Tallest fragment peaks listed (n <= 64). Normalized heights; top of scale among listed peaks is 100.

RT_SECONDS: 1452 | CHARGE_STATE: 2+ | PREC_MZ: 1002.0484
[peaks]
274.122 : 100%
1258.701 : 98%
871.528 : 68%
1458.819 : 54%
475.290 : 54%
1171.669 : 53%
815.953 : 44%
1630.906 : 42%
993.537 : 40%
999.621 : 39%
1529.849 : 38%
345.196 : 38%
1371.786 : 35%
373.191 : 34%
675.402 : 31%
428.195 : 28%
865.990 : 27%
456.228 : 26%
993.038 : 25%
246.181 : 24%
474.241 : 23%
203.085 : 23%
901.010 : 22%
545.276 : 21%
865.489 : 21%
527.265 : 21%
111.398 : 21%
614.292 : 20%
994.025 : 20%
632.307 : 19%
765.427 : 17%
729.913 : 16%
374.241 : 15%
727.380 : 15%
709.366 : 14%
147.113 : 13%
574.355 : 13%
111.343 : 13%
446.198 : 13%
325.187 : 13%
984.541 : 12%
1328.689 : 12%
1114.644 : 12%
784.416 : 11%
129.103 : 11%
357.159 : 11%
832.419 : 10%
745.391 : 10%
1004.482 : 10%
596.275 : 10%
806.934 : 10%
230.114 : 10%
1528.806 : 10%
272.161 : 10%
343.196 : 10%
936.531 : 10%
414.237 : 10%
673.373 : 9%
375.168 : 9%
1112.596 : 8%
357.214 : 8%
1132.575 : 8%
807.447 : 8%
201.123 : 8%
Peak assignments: b3 (274.122), y12 (1258.701), y8 (871.528), y14 (1458.819), y4 (475.290), y11 (1171.669), y16^2+ (815.953), y16 (1630.906), prec-NH3^2+ (993.537), y9 (999.621), y15 (1529.849), a4 (345.196), y13 (1371.786), b4 (373.191), y6 (675.402), y17^2+ iso1 (865.990), b5-H2O (456.228), prec-H2O^2+ (993.038), y2 (246.181), b5 (474.241), b2 (203.085), y18^2+ (901.010), b6 (545.276), y17^2+ (865.489), b6-H2O (527.265), b7-H2O (614.292), b7 (632.307), y15^2+ (765.427), y14^2+ (729.913), y3 (374.241), b8-H2O (727.380), y1 (147.113), y5 (574.355), b14 (1328.689), y10 (1114.644), y1-H2O (129.103), b9 (832.419), b8 (745.391), b11 (1004.482), int. TQ (230.114), b16 (1528.806), int. AVT (272.161), int. AAVT (343.196), y19^2+ (936.531), y3-NH3 (357.214), b12 (1132.575), y16-NH3^2+ (807.447), int. VT (201.123)
Match: MAAVTASLSGDKPVTVTQVK (very high)
Elemental formula: C86H151N23O29S | Monoisotopic mass: 2002.0769 Da | Precursor mass error: +2.7 ppm | Explained intensity: 86% | Observed mass: 2002.082 Da

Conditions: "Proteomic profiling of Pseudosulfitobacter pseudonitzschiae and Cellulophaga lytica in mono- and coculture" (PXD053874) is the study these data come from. Species listed for the study: Cellulophaga lytica and Pseudosulfitobacter pseudonitzschiae. Recorded for this sample: material: cells from agar colonies; medium: RMAR agar (1.2% agar). The proteins underwent trypsin digestion. Setup: Orbitrap Exploris 480, HCD.